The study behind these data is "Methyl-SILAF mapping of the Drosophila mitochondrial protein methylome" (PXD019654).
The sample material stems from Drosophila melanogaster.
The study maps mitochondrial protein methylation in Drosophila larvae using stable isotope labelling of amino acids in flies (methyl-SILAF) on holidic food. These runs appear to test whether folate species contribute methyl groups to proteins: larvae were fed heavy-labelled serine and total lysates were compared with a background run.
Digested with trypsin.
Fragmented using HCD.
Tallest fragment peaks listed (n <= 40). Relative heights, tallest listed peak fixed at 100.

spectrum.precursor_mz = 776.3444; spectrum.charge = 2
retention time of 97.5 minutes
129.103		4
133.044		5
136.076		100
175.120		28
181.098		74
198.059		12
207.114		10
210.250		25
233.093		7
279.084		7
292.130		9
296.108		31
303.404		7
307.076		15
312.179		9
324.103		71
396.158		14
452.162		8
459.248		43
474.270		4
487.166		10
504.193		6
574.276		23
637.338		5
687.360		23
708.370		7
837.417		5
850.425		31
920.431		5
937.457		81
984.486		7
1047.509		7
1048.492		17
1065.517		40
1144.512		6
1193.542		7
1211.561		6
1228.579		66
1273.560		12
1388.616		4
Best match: YC[Carbamidomethyl]YQSYIDFHR (99%)
Formula: C71H94N18O20S; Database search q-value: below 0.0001; Neutral mass: 1550.674 Da; Order not shown by the fragments: none
Fragment ions:
immonium C(cam)	133.044
immonium Y	136.076
y1	175.120
int(YQ)	292.130
a2	296.108
y2	312.179
b2	324.103
int(C[Carbamidomethyl]YQ)	452.162
y3	459.248
b3	487.166
y4	574.276
y5	687.360
y6	850.425
y7-17	920.431
y7	937.457
y8-18	1047.509
y8-17	1048.492
y8	1065.517
y9-17	1211.561
y9	1228.579
y10	1388.616